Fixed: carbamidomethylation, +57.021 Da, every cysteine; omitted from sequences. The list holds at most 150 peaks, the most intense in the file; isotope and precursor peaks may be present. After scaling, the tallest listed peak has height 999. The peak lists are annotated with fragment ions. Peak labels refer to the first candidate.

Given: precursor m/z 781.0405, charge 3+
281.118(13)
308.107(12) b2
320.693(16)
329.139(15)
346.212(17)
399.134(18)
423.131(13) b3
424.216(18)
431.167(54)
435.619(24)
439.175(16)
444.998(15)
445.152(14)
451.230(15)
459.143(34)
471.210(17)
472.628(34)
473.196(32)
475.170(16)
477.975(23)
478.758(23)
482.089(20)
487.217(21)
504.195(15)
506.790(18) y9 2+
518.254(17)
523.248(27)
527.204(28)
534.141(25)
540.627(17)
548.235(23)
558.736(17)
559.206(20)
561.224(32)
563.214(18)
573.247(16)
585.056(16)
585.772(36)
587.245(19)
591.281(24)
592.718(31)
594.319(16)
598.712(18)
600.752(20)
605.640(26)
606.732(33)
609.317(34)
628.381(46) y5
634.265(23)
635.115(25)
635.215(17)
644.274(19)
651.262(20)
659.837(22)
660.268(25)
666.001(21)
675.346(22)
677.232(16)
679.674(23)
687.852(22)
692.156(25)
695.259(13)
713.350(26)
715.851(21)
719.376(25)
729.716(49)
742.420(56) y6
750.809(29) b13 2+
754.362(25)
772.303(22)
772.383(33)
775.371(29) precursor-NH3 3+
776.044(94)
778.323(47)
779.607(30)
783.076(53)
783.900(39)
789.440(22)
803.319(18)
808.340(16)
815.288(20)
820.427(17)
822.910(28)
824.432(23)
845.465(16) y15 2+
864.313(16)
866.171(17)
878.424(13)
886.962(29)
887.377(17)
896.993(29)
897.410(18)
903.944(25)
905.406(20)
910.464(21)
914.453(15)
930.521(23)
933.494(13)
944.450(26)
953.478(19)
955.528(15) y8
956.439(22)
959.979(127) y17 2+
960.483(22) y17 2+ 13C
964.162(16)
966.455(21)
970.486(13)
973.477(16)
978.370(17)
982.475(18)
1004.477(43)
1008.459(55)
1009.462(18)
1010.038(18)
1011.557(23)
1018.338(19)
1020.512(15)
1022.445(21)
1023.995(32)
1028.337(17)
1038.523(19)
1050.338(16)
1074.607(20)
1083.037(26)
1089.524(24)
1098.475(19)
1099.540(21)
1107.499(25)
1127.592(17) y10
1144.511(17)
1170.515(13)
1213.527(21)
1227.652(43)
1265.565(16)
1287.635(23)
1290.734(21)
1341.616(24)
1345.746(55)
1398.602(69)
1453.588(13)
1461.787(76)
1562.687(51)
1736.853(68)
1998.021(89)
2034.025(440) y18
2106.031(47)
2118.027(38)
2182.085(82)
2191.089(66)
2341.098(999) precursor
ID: CFDNDNIVHVDGNVNPIRDK (prob. 90%)
Modified residues: only the fixed ones; Calculated monoisotopic mass: 2340.0917 Da; Precursor mass error: +3.4 ppm; Protein's organism: Flavobacterium johnsoniae; Residues the ladder does not order: C1-F2, N4-D5, N6-V10, P16-K20

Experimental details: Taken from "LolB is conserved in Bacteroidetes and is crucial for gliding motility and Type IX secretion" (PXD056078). Organism(s): Flavobacterium johnsoniae. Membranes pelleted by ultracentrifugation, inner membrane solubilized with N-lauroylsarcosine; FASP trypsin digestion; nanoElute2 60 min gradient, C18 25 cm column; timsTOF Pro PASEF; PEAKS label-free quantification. Proteolysis was carried out with trypsin. MS/MS acquired on timsTOF Pro.